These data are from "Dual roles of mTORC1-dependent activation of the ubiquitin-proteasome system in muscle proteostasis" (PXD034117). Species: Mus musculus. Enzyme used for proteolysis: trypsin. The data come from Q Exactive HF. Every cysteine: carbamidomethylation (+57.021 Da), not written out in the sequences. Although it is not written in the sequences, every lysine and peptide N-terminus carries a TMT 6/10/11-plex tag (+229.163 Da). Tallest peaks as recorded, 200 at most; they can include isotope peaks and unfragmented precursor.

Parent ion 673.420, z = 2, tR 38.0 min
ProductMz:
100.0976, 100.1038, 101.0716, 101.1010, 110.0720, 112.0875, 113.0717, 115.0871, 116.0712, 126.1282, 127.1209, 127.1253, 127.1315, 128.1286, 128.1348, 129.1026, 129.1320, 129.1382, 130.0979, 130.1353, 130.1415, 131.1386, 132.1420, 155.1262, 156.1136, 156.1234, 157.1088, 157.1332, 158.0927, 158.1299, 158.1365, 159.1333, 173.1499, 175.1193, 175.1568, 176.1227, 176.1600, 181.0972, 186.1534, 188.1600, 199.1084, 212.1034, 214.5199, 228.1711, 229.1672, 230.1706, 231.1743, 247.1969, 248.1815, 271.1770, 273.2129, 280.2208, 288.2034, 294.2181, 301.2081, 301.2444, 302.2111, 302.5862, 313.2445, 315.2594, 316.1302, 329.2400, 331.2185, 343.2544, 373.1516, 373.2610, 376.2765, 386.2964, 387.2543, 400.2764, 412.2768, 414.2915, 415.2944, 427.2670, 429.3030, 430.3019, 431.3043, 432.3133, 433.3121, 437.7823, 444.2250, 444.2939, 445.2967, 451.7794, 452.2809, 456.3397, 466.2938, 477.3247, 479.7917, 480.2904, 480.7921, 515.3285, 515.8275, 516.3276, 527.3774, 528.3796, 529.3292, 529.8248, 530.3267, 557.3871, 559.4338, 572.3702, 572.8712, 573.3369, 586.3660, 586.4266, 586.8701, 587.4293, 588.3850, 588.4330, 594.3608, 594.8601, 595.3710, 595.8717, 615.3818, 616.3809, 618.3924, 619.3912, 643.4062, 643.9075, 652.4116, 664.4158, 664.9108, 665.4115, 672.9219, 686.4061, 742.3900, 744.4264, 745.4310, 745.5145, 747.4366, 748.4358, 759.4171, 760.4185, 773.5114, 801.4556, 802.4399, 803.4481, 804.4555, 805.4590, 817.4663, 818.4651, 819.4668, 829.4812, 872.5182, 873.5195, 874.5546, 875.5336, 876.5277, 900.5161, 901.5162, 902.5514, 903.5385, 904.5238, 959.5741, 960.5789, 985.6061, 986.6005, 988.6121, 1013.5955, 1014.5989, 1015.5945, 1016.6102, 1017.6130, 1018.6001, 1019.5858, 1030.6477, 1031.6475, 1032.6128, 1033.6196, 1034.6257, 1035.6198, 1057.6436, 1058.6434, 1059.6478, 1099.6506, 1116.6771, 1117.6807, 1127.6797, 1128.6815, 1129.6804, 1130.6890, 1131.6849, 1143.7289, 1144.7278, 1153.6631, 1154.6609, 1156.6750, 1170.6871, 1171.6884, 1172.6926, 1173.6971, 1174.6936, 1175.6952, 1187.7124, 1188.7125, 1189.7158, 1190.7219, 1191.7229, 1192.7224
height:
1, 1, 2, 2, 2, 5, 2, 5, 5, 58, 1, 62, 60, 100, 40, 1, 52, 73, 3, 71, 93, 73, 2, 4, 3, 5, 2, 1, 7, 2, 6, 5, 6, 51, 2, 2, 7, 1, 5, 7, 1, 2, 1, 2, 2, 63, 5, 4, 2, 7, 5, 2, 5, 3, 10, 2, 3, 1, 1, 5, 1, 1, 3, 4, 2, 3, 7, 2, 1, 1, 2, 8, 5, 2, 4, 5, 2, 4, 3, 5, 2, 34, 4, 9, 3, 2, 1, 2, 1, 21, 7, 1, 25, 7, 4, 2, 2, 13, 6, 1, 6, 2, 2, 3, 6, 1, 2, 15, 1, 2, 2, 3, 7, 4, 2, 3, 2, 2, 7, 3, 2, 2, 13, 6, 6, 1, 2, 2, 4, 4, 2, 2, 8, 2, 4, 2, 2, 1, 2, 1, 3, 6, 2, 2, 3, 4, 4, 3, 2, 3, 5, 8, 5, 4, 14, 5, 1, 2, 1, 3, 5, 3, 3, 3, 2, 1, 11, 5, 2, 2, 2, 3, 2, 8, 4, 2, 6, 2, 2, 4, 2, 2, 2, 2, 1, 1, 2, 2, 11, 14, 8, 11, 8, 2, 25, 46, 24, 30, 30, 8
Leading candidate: KWEGVLR
Posterior probability: 90%
Modified residues: only the fixed ones | Calculated mass: 1344.8284 Da | Share of listed intensity explained: 62% | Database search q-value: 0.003 | From protein: Kelch-like protein 40 (Klhl40, Q9D783) | Taxon: Mus musculus | Neutral mass: 1344.825 Da
Fragment matches:
m/z 175.1193: y1
m/z 288.2034: y2
m/z 444.2939: y4
m/z 573.3369: y5
m/z 759.4171: y6
m/z 587.4293: b1
m/z 773.5114: b2
m/z 902.5514: b3
m/z 959.5741: b4
m/z 480.2904: b4++
m/z 1058.6434: b5
m/z 529.8248: b5++
m/z 586.3660: b6++
m/z 157.1088: y1-H2O
m/z 158.0927: y1-NH3
m/z 271.1770: y2-NH3
m/z 427.2670: y4-NH3
m/z 742.3900: y6-NH3
m/z 559.4338: a1
m/z 745.5145: a2
m/z 874.5546: a3
m/z 1030.6477: a5
m/z 664.4158: prec-H2O++
m/z 664.9108: prec-NH3++
m/z 373.1516: WEG internal
m/z 112.0875: imm. R-NH3
m/z 230.1706: intact tag
m/z 126.1282: reporter ion
m/z 127.1209: reporter ion
m/z 127.1253: reporter ion
m/z 127.1315: reporter ion
m/z 128.1286: reporter ion
m/z 128.1348: reporter ion
m/z 129.1320: reporter ion
m/z 129.1382: reporter ion
m/z 130.1353: reporter ion
m/z 130.1415: reporter ion
m/z 131.1386: reporter ion
m/z 132.1420: reporter ion 13C
m/z 176.1227: y1 13C
m/z 231.1743: intact tag 13C
m/z 445.2967: y4 13C
m/z 480.7921: b4++ 13C
m/z 530.3267: b5++ 13C
m/z 586.8701: b6++ 13C
m/z 588.4330: b1 13C
m/z 665.4115: prec-NH3++ 13C
m/z 760.4185: y6 13C
m/z 960.5789: b4 13C
m/z 1031.6475: a5 13C
m/z 1059.6478: b5 13C